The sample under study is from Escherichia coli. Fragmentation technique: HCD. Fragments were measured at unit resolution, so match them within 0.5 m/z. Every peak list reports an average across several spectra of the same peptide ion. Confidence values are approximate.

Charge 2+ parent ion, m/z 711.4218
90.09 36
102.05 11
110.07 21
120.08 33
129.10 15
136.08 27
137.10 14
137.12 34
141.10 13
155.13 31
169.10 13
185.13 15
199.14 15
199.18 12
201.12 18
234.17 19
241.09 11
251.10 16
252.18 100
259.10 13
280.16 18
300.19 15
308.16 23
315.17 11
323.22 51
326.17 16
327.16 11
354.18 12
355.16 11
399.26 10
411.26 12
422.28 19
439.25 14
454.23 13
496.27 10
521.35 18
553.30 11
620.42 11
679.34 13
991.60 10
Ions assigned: 280.16 -> y3-H2O; 315.17 -> a3; 326.17 -> b3-NH3; 439.25 -> b4-NH3; 496.27 -> y5 or b5-NH3
Peptide: QTLLGNSLVVVAPK[-17.0265] - low, 60% or other - low, 40%